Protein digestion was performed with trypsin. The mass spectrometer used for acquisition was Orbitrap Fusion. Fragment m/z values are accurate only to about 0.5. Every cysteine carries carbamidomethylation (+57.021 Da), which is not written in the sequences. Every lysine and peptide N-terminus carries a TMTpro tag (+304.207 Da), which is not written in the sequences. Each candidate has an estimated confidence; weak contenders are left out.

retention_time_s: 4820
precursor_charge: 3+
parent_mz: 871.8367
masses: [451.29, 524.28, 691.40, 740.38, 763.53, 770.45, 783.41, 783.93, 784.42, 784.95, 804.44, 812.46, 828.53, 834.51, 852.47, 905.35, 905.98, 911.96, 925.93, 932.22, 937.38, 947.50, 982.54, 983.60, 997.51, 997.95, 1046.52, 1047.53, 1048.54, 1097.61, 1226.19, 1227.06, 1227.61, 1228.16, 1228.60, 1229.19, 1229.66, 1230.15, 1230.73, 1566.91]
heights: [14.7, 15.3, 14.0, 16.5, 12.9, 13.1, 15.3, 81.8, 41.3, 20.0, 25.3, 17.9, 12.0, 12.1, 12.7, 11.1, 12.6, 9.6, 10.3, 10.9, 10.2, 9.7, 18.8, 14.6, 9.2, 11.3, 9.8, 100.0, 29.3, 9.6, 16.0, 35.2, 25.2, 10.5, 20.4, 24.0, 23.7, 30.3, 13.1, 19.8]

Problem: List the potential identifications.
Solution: DTVAIWSGKPPLCEK
Probability correct: 99%
Alternatives: none close

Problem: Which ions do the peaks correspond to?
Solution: 451.29 y1+; 524.28 y6++; 691.40 b4+; 740.38 y3+; 783.93 b9++; 804.44 b5+; 812.46 y9++; 905.98 y10++; 937.38 b12++; 997.95 y12++; 1047.53 y6+; 1048.54 y6+ M+1; 1097.61 y14++; 1566.91 b9+

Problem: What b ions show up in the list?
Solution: b4, b5, b9 and b12.